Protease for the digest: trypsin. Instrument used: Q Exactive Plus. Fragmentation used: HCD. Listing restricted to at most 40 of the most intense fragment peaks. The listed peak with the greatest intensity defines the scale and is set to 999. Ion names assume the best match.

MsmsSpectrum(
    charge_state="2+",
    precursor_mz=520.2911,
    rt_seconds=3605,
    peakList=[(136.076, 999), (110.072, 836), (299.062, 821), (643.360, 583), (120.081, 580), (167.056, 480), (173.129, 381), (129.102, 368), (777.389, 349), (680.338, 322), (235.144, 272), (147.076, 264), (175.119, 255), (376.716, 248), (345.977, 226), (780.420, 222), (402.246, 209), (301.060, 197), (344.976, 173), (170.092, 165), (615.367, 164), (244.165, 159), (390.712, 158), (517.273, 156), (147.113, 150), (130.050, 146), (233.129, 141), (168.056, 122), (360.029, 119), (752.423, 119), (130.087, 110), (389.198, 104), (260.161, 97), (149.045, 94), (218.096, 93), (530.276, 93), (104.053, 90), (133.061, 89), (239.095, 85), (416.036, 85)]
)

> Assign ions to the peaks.
Imm-M 104.053
Imm-H 110.072
y1-NH3 130.050
y1 147.076
y2 260.161
y6++ 376.716
a3 389.198
b6++ 390.712
b4 530.276
a5 615.367
b5 643.360
y6 752.423
b6 780.420

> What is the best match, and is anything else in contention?
MREILHIQ - 0.98

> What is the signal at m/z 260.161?
Peak m/z 260.161 -> y2: the last 2 residues (IQ), charge 1+.

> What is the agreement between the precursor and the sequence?
The m/z should be 520.2895 in theory, so the error is +3.1 ppm.